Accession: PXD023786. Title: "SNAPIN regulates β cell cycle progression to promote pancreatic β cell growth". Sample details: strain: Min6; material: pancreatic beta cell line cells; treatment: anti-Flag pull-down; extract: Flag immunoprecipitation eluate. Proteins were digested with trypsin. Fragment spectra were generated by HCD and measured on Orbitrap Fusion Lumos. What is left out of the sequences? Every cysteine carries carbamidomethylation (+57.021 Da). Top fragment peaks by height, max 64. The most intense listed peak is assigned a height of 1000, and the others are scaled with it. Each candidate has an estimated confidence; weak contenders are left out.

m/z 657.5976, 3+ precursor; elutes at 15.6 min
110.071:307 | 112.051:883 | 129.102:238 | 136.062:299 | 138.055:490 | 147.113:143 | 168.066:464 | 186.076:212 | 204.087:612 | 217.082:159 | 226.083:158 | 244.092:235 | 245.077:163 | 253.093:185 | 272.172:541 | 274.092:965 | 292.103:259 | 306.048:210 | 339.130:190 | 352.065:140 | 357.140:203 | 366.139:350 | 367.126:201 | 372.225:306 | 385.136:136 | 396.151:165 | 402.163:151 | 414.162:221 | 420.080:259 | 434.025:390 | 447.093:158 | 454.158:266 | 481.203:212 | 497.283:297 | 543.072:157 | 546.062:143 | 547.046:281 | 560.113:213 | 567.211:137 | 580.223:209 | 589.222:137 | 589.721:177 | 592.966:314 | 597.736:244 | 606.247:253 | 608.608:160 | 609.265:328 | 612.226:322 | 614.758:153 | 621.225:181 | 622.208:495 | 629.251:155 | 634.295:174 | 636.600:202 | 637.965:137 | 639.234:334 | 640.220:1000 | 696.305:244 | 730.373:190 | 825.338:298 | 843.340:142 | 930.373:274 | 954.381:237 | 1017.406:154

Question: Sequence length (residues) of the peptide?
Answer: A total of 17 residues.

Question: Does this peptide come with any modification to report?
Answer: Yes. Modification(s): oxidation on M11.

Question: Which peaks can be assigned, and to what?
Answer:
272.172: y2
696.305: y6
843.340: y7
930.373: y8
1017.406: y9
253.093: b2
481.203: b4
609.265: b5
825.338: b7
954.381: b8
110.071: immonium H

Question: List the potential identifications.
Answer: {"HDDLQTDESSM(+15.99)DDGHPR": 0.99}

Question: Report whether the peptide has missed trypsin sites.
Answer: Count: 0.

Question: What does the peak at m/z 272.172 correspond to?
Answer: mz=272.172; ion=y2; description=the last 2 residues (PR), charge 1+